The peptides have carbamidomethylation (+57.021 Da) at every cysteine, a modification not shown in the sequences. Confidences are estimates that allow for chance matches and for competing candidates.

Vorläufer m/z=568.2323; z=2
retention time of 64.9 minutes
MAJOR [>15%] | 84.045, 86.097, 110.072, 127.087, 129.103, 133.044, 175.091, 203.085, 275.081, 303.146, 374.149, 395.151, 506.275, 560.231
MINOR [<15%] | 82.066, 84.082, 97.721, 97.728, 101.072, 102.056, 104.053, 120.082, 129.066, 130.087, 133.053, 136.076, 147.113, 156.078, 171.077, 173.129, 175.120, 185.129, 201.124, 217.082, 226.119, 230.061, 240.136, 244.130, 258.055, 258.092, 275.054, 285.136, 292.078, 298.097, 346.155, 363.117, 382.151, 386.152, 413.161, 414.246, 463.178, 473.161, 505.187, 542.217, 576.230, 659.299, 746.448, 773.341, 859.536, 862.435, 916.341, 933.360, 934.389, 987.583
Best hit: AMCNVPCHF
Estimated probability: 99%
Modifications: only the fixed ones
Formula: C47H70N14O13S3
Calculated mass: 1134.4409 Da
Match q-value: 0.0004
Source protein: EGF-like domain-containing protein (NEMVEDRAFT_v1g240820, A7RUQ1)
Taxon: Nematostella vectensis
Cleavage: one end was not made by the enzyme
Order not shown by the fragments: A1-M2, H8-F9
Peak annotations: y2+ +HF at 303.146, y3+ +C at 463.178, y4+ +P at 560.231, y5+ +V at 659.299, y6+ +N at 773.341, b2+ +AM at 203.085, b3+ +C at 363.117, b5+ +NV at 576.230, y2-H2O+ at 285.136, y4-H2O+ at 542.217, y7-NH3+ at 916.341, a2+ at 175.091, internal PC at 258.092, internal CN at 275.081, internal MC at 292.078, internal CH at 298.097, internal CNV at 374.149, internal PCH at 395.151, internal MCNV at 505.187, immonium M at 104.053, immonium H at 110.072, immonium F at 120.082, immonium C(cam) at 133.044

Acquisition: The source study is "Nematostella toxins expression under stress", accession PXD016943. The specimen is from Nematostella vectensis. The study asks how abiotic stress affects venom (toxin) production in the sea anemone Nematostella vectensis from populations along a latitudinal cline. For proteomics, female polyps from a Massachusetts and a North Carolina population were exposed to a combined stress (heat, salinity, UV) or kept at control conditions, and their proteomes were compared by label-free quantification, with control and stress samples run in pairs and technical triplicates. Protease used: trypsin. Fragmentation was carried out by HCD, with Q Exactive as the instrument.